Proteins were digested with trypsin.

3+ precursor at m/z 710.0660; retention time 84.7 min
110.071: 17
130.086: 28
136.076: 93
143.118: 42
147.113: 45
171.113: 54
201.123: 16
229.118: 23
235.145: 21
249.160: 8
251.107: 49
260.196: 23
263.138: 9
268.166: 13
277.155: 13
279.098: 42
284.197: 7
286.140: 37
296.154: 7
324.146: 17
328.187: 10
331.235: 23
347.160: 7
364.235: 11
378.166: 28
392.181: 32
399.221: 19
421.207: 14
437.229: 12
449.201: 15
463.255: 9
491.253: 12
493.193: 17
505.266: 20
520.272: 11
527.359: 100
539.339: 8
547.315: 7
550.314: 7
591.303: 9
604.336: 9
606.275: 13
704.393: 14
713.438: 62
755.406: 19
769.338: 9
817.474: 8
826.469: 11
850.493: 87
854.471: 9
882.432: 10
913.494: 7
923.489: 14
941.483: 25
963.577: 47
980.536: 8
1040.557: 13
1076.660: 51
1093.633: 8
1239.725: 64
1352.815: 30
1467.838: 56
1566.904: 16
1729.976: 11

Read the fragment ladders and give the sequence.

The precursor ion at m/z 710.0660 carries charge 3+, so its neutral mass is 2127.176 Da.

For the y series, read from the C-terminus and start from water plus a proton (19.018):
y1 147.113: +128.095 = K
y2 260.196: +113.083 = L/I
y3 331.235: +71.039 = A
y5 527.359: +196.124 = a gap (could be P + V, in either order)
y6 713.438: +186.079 = W
y7 850.493: +137.055 = H
y8 963.577: +113.084 = L/I
y9 1076.660: +113.083 = L/I
y10 1239.725: +163.065 = Y
y11 1352.815: +113.090 = L/I
y12 1467.838: +115.023 = D
y13 1566.904: +99.066 = V
y14 1729.976: +163.072 = Y
Gap from the last y ion to MH+: 398.21 = a gap, not read here

In the b series, reading runs from the N-terminus and begins at a proton (1.007):
b2 171.113: +170.106 = a gap (could be A + V, or G + L/I, in either order)
b3 284.197: +113.084 = L/I
b4 399.221: +115.024 = D

These steps get as far as (170.106 Da)LDYVDLYLLHW(196.124 Da)ALK, leaving the gaps open. Any L could be I.

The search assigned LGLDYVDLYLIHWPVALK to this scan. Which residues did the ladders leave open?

Gap 170.106 -> LG (170.106)
Gap 196.124 -> PV (196.121)
Calculated mass 2127.177 Da; observed 2127.176 Da.

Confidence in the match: high
Assignments: 527.359 [y5] | 136.076 [immonium Y] | 850.493 [y7] | 1239.725 [y10] | 713.438 [y6] | 1467.838 [y12] | 171.113 [b2] | 1076.660 [y9] | 963.577 [y8] | 147.113 [y1] | 279.098 [int(DY)] | 143.118 [a2] | 286.140 [int(GLD)] | 392.181 [int(LDY)] | 1352.815 [y11] | 378.166 [int(DYV)] | 130.086 [y1-NH3] | 229.118 [int(LD)] | 260.196 [y2] | 331.235 [y3] | 235.145 [int(YV-CO)] | 505.266 [int(DLYL)] | 399.221 [b4] | 324.146 [int(HW)] | 110.071 [immonium H] | 493.193 [int(DYVD)] | 1566.904 [y13] | 201.123 [int(LD-CO)] | 449.201 [int(GLDY)] | 704.393 [parent-NH3^3] | 268.166 [int(PVA)] | 277.155 [int(LY)] | 437.229 [int(IHW)] | 491.253 [int(LDYV)] | 364.235 [int(LIH)] | 1729.976 [y14] | 328.187 [int(VDL)] | 263.138 [int(YV)] | 249.160 [int(LY-CO)] | 550.314 [int(LIHW)] | 284.197 [b3]